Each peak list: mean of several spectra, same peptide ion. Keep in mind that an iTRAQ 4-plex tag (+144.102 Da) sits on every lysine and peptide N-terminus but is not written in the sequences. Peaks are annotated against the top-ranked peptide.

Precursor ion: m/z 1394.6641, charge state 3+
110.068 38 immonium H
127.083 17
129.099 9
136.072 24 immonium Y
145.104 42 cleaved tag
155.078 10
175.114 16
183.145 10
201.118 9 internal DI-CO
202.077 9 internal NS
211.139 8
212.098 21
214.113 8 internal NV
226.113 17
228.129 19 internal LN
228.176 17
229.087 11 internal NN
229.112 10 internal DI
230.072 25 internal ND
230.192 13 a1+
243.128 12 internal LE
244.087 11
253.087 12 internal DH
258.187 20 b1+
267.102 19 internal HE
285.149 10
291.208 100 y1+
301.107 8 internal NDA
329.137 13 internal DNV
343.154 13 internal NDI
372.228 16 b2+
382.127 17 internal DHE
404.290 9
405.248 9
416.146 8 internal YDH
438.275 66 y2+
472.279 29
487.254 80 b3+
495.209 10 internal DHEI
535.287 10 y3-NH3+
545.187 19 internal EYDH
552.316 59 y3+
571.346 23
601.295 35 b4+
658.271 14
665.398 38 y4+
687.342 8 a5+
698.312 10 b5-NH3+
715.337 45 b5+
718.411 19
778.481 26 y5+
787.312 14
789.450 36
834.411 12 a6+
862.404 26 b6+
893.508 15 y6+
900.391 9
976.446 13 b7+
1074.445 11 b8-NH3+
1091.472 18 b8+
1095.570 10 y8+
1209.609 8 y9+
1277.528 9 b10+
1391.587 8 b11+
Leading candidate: LNDNNFNDADNVNDILEYDHEIIQNSDDILNFK (almost certain)
Modified residues: only the fixed ones | Molecular formula: C175[13C]6H273N47[15N]2O65 | Calculated mass: 4180.9705 Da | Matched intensity: 76% | Backbone bonds with an ion: 18 of 32 | Residues the ladder does not order: A9-D10, V12-Q24, S26-D27

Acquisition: Sample from Plasmodium falciparum. Fragmentation = HCD.